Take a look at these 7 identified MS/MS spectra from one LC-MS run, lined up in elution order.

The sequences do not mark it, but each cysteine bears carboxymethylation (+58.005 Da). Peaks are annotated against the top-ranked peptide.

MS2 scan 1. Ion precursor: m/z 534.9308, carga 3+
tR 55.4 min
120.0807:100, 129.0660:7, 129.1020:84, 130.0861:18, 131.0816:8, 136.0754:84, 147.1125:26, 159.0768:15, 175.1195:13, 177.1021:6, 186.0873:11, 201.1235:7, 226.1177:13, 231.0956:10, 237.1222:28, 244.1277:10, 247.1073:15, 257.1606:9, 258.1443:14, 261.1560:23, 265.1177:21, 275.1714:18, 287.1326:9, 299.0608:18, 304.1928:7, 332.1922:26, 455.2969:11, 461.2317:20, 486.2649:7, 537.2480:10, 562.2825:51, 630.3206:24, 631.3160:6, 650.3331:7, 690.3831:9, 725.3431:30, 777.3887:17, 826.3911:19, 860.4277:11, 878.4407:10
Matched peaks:
- y1 +K, 147.1125
- y2 +N, 261.1560
- y2++, 131.0816
- y3 +A, 332.1922
- y4 +E, 461.2317
- y5 +T, 562.2825
- y6 +Y, 725.3431
- y7 +T, 826.3911
- b5, 486.2649
- b7 +SG, 630.3206
- b8 +F, 777.3887
- b9 +T, 878.4407
- y1-H2O, 129.1020
- y1-NH3, 130.0861
- y2-NH3, 244.1277
- b9-H2O, 860.4277
- int TG, 159.0768
- int GQ, 186.0873
- int TE, 231.0956
- int TY-CO, 237.1222
- int TY-H2O, 247.1073
- int TY, 265.1177
- int TGQ, 287.1326
- F immonium, 120.0807
- Y immonium, 136.0754
Leading candidate: KTGQASGFTYTEANK - 0.99
Modified residues: none | Elemental formula: C69H107N19O25

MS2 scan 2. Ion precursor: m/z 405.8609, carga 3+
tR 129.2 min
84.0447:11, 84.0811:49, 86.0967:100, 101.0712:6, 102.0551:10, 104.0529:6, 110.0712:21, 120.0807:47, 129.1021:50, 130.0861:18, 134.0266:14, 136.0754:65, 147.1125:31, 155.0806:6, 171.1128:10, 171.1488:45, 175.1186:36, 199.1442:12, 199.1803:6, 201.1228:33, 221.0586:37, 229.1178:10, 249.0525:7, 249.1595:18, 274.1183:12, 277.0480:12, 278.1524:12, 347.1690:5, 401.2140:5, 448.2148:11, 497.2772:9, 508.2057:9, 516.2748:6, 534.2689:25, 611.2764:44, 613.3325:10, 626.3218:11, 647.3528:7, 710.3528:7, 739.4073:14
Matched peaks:
- y1 +K, 147.1125
- y4 +HNV, 497.2772
- y5 +E, 626.3218
- y6 +L, 739.4073
- b2 +SC, 249.0525
- y1-H2O, 129.1021
- y1-NH3, 130.0861
- a2, 221.0586
- E-H2O immonium, 84.0447
- K-NH3 immonium, 84.0811
- L/I immonium, 86.0967
- E immonium, 102.0551
- H immonium, 110.0712
Leading candidate: SCDILEHNVK - 0.99
Modified residues: only the fixed ones | Elemental formula: C50H82N14O19S

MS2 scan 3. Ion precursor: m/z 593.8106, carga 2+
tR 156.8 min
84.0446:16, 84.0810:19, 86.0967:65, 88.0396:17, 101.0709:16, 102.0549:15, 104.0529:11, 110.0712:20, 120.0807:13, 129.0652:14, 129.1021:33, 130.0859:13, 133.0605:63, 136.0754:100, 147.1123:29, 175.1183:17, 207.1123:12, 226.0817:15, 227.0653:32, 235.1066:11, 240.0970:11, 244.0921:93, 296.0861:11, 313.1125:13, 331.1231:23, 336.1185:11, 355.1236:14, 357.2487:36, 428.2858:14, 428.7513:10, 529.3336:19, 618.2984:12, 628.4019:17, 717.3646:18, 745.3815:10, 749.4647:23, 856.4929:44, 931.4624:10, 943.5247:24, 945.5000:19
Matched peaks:
- y1 +K, 147.1123
- y3 +PI, 357.2487
- y4 +A, 428.2858
- y5 +T, 529.3336
- y6 +V, 628.4019
- y8 +PM, 856.4929
- y8++, 428.7513
- y9 +S, 943.5247
- b2 +DQ, 244.0921
- b3 +S, 331.1231
- y1-H2O, 129.1021
- y1-NH3, 130.0859
- b2-H2O, 226.0817
- b2-NH3, 227.0653
- b3-H2O, 313.1125
- a1, 88.0396
- Q-NH3 immonium, 84.0446
- K-NH3 immonium, 84.0810
- L/I immonium, 86.0967
- Q immonium, 101.0709
- M immonium, 104.0529
Leading candidate: DQSPMVTAPIK - 0.99
Modified residues: none | Elemental formula: C51H87N13O17S

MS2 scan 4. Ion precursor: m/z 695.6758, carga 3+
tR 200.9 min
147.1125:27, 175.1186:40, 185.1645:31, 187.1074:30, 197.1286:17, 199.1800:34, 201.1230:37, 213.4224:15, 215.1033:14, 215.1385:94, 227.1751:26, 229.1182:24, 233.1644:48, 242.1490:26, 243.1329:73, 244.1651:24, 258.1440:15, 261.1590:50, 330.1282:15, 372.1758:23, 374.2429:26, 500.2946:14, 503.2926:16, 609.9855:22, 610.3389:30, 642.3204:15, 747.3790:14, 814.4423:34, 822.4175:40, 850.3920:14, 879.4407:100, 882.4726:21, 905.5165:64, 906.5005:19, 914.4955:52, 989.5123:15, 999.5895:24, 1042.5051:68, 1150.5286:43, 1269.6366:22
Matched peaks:
- y1 +R, 175.1186
- y5, 610.3389
- y7 +PD, 822.4175
- y8 +G, 879.4407
- y9 +Y, 1042.5051
- y11 +NL, 1269.6366
- b2 +IE, 243.1329
- b3 +E, 372.1758
- a2, 215.1385
Leading candidate: IEELCAVNLYGPDAQVHR - 0.90
Modified residues: only the fixed ones | Elemental formula: C90H141N25O30S

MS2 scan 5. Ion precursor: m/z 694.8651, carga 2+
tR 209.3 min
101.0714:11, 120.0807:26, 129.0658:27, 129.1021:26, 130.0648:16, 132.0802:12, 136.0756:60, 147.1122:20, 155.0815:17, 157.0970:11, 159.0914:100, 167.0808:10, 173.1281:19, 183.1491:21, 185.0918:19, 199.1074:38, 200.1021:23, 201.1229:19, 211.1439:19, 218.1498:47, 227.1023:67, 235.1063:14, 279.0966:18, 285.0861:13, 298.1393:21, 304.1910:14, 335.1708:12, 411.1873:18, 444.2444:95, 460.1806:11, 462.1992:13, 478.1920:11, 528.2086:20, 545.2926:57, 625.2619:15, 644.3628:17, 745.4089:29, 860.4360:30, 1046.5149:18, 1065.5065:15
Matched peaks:
- y1 +K, 147.1122
- y9, 1065.5065
- b2 +LP, 211.1439
- y1-H2O, 129.1021
- a2, 183.1491
- W immonium, 159.0914
Leading candidate: LPLSSNAVLCWK - 0.90
Modified residues: only the fixed ones | Elemental formula: C63H101N15O18S

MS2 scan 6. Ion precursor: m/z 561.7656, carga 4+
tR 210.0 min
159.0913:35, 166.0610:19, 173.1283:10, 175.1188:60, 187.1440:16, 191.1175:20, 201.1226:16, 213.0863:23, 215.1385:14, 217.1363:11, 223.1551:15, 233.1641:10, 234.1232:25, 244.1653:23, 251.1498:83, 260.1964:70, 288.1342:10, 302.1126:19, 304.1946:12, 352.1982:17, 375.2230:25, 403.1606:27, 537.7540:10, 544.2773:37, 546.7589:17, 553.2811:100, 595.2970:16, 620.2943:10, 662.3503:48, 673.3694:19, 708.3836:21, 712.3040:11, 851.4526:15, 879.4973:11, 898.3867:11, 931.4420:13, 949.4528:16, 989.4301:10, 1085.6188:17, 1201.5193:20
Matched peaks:
- y2 +IK, 260.1964
- y3 +D, 375.2230
- y5 +TW, 662.3503
- b2 +LH, 251.1498
- b3 +T, 352.1982
- b9++, 546.7589
- b10++ +F, 620.2943
- y4-NH3, 544.2773
- b9-H2O++, 537.7540
- a2, 223.1551
- int TWD, 403.1606
- W immonium, 159.0913
Leading candidate: LHTLVTEHCFPDMTWDIK - 0.90
Modified residues: only the fixed ones | Elemental formula: C101H150N24O30S2

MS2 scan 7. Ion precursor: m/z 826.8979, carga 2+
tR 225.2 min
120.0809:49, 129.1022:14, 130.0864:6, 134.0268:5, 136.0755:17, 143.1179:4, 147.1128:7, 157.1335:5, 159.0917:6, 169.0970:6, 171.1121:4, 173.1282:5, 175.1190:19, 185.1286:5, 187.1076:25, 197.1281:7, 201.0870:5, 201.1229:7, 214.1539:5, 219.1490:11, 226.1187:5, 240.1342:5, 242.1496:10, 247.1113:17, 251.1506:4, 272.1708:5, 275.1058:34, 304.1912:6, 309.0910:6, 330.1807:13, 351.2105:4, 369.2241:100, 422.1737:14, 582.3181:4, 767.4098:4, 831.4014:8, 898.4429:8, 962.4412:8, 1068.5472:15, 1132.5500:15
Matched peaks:
- y1 +R, 175.1190
- y2 +P, 272.1708
- y3 +P, 369.2241
- y7, 831.4014
- y8 +M, 962.4412
- y10 +GL, 1132.5500
- b2 +LC, 275.1058
- b3 +F, 422.1737
- y3-H2O, 351.2105
- y8-CH4SO, 898.4429
- y10-CH4SO, 1068.5472
- a2, 247.1113
- int GL-CO, 143.1179
- int GL, 171.1121
- int CF, 309.0910
- F immonium, 120.0809
Leading candidate: LCFVGLMSM(ox)IDPPR - 0.95
Modified residues: oxidation on M9 | Elemental formula: C72H117N17O21S3

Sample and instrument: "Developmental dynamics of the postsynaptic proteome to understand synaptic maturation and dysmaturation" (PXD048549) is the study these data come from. Organisms in this study: Callithrix jacchus and Mus musculus. The sample: health: normal; time: adult; extract: postsynaptic density fraction. Digestion of the proteins employed trypsin. Fragmentation was carried out by HCD, with Q Exactive HF-X as the instrument.